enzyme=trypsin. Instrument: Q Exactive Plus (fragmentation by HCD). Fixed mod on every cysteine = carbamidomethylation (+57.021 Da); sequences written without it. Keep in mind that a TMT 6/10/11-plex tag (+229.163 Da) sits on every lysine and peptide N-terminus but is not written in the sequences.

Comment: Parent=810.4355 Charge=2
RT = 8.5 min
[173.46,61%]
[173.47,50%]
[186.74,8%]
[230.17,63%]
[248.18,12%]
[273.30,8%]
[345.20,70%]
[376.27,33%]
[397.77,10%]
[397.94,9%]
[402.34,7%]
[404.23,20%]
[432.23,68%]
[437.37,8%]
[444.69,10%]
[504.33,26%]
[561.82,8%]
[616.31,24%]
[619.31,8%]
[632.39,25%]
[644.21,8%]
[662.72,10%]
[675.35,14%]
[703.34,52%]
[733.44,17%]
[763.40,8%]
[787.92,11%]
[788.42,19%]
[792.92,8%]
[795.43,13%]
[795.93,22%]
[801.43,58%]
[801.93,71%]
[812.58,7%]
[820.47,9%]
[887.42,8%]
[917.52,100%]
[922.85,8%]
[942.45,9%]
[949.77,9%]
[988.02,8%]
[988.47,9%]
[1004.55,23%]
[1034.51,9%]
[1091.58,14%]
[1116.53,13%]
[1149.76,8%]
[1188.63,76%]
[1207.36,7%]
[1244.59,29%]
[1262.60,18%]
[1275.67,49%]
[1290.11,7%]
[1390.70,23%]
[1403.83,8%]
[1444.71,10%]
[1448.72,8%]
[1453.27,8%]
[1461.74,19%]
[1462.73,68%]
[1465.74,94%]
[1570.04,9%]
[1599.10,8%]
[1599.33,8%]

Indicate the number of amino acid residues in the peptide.
11 residues.

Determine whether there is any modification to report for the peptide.
Nope.

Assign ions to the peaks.
376.27 [y1] | 504.33 [y2] | 632.39 [y3] | 733.44 [y4] | 820.47 [y5] | 917.52 [y6] | 1004.55 [y7] | 1091.58 [y8] | 1188.63 [y9] | 1275.67 [y10] | 345.20 [b1] | 432.23 [b2] | 616.31 [b4] | 703.34 [b5] | 887.42 [b7] | 988.47 [b8] | 1116.53 [b9] | 1244.59 [b10] | 404.23 [a2] | 675.35 [a5] | 801.43 [parent-18^2+] | 230.17 [intact tag] | 801.93 [parent-18^2+ iso1]

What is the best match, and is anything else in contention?
DSPSSPSTQQK (firm)

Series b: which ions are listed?
b1, b2, b4, b5, b7, b8, b9 and b10.

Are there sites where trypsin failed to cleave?
The peptide contains none.

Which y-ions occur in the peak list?
y1, y2, y3, y4, y5, y6, y7, y8, y9 and y10.